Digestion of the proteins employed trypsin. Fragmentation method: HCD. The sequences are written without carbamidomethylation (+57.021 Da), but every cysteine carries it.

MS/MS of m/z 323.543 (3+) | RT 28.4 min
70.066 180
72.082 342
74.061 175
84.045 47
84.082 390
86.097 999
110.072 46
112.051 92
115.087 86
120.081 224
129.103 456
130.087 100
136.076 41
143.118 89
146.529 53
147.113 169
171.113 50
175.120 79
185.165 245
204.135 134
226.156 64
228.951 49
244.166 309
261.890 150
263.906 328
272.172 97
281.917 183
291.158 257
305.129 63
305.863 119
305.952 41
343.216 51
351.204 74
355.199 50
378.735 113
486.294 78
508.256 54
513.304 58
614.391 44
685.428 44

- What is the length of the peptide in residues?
  Residue count: 9.

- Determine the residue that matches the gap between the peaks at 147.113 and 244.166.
  The distance between the peaks is 97.053, which fits the residue mass of proline (P), 97.053.

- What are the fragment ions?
  86.097: imm(L/I)
129.103: y1-18
84.082: imm(K-17)
72.082: imm(V)
244.166: y2
185.165: a2
70.066: imm(P)
74.061: y1^2+
147.113: y1
378.735: y7^2+
130.087: y1-17
143.118: VA-28 internal
486.294: y4
226.156: y2-18
343.216: y6^2+
171.113: VA internal
355.199: y3-18
84.045: imm(E-18)
685.428: y6
614.391: y5

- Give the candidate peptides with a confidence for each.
  LVAAKLEPK, probability 99%

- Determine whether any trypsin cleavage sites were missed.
  1 (after K5).

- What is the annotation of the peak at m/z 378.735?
  m/z: 378.735 | Ion: y7^2+ | Description: the last 7 residues (AAKLEPK), charge 2+